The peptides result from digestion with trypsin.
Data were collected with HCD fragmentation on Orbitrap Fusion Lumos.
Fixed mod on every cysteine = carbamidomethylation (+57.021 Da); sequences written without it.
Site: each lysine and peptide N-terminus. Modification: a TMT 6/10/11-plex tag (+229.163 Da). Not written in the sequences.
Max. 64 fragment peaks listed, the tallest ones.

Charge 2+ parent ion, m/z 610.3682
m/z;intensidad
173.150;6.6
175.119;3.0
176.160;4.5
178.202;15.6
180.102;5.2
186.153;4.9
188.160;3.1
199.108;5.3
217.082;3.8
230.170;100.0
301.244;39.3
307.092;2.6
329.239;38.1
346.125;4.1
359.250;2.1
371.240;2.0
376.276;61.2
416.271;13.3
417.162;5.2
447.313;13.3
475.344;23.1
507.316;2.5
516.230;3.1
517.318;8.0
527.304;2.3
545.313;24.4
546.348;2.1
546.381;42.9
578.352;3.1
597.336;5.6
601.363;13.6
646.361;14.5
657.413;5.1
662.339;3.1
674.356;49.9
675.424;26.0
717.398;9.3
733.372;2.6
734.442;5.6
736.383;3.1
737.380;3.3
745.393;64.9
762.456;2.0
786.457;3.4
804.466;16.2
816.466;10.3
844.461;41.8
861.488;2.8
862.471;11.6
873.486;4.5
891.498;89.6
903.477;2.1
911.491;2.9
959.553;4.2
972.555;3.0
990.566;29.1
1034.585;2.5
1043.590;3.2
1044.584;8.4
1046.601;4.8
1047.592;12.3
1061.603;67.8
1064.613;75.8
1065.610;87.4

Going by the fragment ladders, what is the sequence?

A precursor at m/z 610.3682 with charge 2+ means a neutral mass of 1218.722 Da.

From a start of water plus a proton (19.018), the y ions read from the C-terminal end:
y1 376.276: +357.258 = K(+229.16)
y2 475.344: +99.068 = V
y3 546.381: +71.037 = A
y4 675.424: +129.043 = E
y5 804.466: +129.042 = E
y6 891.498: +87.032 = S
The last y ion falls 328.23 short of MH+, which corresponds to V with the terminal +229.16

b ladder (N-terminus first), start = proton (1.007):
b1 329.239: +328.232 = V with the terminal +229.16
b2 416.271: +87.032 = S
b3 545.313: +129.042 = E
b4 674.356: +129.043 = E
b5 745.393: +71.037 = A
b6 844.461: +99.068 = V
Delta (MH+ - H2O - last b): 357.26 = K(+229.16)

Answer: the peptide is VSEEAVK, with calculated mass 1218.723 Da.

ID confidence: firm
Fragment matches: y1 376.276; y2 475.344; y3 546.381; y4 675.424; y5 804.466; y6 891.498; b1 329.239; b2 416.271; b3 545.313; b4 674.356; b5 745.393; b6 844.461; y1-17 359.250; y4-18 657.413; y5-18 786.457; y6-18 873.486; b3-18 527.304; a1 301.244; a3 517.318; a4 646.361; a5 717.398; a6 816.466; precursor-18^2 601.363; int SE 217.082; int SEE 346.125; int SEEA 417.162; intact tag 230.170